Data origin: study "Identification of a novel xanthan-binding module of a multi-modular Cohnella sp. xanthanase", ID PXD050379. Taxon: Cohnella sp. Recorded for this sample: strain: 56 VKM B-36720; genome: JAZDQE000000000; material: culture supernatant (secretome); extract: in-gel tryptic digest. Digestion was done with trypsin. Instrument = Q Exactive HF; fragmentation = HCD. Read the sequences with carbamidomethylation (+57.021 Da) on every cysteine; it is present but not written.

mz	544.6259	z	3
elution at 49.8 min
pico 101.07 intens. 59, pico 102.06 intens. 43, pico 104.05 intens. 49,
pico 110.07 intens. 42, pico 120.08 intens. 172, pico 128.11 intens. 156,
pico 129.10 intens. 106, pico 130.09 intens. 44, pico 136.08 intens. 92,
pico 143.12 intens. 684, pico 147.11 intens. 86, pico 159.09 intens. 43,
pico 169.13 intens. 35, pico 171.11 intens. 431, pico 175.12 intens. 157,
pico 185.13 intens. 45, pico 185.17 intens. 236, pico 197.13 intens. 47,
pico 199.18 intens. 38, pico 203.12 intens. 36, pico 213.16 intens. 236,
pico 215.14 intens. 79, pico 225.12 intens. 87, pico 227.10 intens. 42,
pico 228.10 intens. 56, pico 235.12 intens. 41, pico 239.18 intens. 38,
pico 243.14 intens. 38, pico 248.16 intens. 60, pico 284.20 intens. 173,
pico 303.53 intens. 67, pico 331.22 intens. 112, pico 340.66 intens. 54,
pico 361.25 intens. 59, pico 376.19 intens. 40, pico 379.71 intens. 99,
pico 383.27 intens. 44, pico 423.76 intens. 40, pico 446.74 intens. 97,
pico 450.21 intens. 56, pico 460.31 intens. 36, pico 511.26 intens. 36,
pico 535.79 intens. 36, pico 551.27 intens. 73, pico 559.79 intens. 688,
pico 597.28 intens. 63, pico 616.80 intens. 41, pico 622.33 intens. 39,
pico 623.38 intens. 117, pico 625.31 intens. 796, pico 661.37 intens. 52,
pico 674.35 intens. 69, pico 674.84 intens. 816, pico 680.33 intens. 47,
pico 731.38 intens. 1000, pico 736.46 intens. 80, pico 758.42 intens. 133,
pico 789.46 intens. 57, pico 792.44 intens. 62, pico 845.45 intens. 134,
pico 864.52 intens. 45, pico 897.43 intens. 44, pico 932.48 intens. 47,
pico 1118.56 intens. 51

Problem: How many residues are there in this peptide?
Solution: Residue count: 14.

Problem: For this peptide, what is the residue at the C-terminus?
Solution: It is arginine (R).

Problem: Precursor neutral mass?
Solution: The value is 1630.856 Da, the product of (m/z − 1.00728) and 3.

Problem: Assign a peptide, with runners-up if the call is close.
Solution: AVIVMPETMSLERR
ID confidence: very strong

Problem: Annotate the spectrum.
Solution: immonium E at 102.06; immonium M at 104.05; a2 at 143.12; b2 at 171.11; y1 at 175.12; int. VI-28 at 185.17; int. VI at 213.16; int. LE-28 at 215.14; int. LE-18 at 225.12; int. PE at 227.10; int. LE at 243.14; b3 at 284.20; y2 at 331.22; b4 at 383.27; y7^2 at 446.74; y8^2 at 511.26; y9-17^2 at 551.27; y9^2 at 559.79; y10-17^2 at 616.80; y10^2 at 625.31; y11^2 at 674.84; y12^2 at 731.38; y9 at 1118.56

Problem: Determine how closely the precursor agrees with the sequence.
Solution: theoretical_mz=544.6251; error=+1.5 ppm.

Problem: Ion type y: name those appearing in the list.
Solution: y1, y2, y7, y8, y9, y10, y11 and y12.